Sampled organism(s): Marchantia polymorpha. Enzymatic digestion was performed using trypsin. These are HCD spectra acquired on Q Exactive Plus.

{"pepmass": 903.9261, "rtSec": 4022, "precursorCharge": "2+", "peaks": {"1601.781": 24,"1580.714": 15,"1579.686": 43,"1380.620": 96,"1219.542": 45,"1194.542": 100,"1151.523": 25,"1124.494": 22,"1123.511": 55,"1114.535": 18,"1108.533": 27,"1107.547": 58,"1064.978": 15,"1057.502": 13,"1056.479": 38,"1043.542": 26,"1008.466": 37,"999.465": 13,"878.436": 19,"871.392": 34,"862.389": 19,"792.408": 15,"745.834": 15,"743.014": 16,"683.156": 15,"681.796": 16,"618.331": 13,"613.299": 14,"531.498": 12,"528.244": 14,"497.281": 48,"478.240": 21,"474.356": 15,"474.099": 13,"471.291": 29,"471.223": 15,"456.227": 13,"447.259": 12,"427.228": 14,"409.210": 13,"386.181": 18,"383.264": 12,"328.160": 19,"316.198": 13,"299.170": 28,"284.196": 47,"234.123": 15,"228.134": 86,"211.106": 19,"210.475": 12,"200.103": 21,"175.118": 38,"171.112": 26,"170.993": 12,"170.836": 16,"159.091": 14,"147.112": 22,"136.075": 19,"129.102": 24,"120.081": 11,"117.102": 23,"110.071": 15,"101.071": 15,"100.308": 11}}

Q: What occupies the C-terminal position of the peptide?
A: Arginine (R).

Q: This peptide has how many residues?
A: Residue count: 16.

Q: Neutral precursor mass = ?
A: With 1.00728 as the proton mass, (m/z − 1.00728) × 2 = 1805.838 Da.

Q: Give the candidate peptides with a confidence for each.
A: VQAQWADSESNITMAR, 99%

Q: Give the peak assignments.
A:
ion	m/z
y(11)	1194.542
y(12)	1380.620
b(2)	228.134
y(10)	1123.511
y(14)	1579.686
y(1)	175.118
y(9)	1008.466
b(3)	299.170
y(4)	478.240
b(2)-NH3	211.106
internal-QAQ	328.160
internal-AQW	386.181
y(12)-H2O^2	681.796
imm Q	101.071
y(13)-H2O^2	745.834
y(7)	792.408
b(4)	427.228
b(5)	613.299
imm W	159.091

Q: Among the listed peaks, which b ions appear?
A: b2, b3, b4 and b5.